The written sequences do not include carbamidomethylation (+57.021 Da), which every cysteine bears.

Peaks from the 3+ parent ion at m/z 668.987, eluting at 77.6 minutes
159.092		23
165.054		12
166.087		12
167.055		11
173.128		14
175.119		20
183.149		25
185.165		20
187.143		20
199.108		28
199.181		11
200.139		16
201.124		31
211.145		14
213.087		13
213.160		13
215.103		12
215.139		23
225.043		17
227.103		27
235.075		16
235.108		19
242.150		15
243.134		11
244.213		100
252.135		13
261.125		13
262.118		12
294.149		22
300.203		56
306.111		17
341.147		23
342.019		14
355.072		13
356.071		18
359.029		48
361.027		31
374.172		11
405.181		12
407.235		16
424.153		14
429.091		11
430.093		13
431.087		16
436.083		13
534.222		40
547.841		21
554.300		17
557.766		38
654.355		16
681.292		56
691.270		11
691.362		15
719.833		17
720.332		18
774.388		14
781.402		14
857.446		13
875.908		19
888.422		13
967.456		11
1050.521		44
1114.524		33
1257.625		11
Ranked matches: {"M[Oxidation]SAVEFPLPENGYFLM[Oxidation]K": "99%"}
Molecular formula: C92H137N19O27S2
Bonds covered: 11 of 16
From protein: Sulfotransferase (EHI_140740, C4M3P6)
Neutral mass: 2003.939 Da
Ion assignments:
159.092		23 "unknown"
165.054		12 "unknown"
166.087		12 "unknown"
167.055		11 "unknown"
173.128		14 "unknown"
175.119		20 "unknown"
183.149		25 "unknown"
185.165		20 "unknown"
187.143		20 "unknown"
199.108		28 "unknown"
199.181		11 "unknown"
200.139		16 "unknown"
201.124		31 "unknown"
211.145		14 "unknown"
213.087		13 "unknown"
213.160		13 "unknown"
215.103		12 "unknown"
215.139		23 "unknown"
225.043		17 "unknown"
227.103		27 "unknown"
235.075		16 "b2"
235.108		19 "unknown"
242.150		15 "unknown"
243.134		11 "unknown"
244.213		100 "unknown"
252.135		13 "unknown"
261.125		13 "unknown"
262.118		12 "unknown"
294.149		22 "y2"
300.203		56 "unknown"
306.111		17 "b3"
341.147		23 "internal-PEN"
342.019		14 "unknown"
355.072		13 "unknown"
356.071		18 "unknown"
359.029		48 "unknown"
361.027		31 "unknown"
374.172		11 "internal-EFP"
405.181		12 "b4"
407.235		16 "y3"
424.153		14 "unknown"
429.091		11 "unknown"
430.093		13 "unknown"
431.087		16 "unknown"
436.083		13 "unknown"
534.222		40 "b5"
547.841		21 "unknown"
554.300		17 "y4"
557.766		38 "y9++"
654.355		16 "unknown"
681.292		56 "b6"
691.270		11 "unknown"
691.362		15 "unknown"
719.833		17 "unknown"
720.332		18 "unknown"
774.388		14 "y6"
781.402		14 "unknown"
857.446		13 "unknown"
875.908		19 "unknown"
888.422		13 "y7"
967.456		11 "unknown"
1050.521		44 "y9-CH4SO"
1114.524		33 "y9"
1257.625		11 "unknown"

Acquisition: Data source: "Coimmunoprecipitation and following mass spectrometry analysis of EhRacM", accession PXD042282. The sample was taken from Entamoeba histolytica HM-1:IMSS. The study asks which proteins bind the Rho small GTPase EhRacM, a negative regulator of macropinocytosis in Entamoeba histolytica. HA-tagged EhRacM and an empty HA vector (mock) were expressed in trophozoites, crosslinked, and immunoprecipitated with anti-HA. Three independent co-IP pairs were analysed by shotgun proteomics. Proteins were cut into peptides with trypsin. Note that the instrument was Orbitrap Fusion Lumos.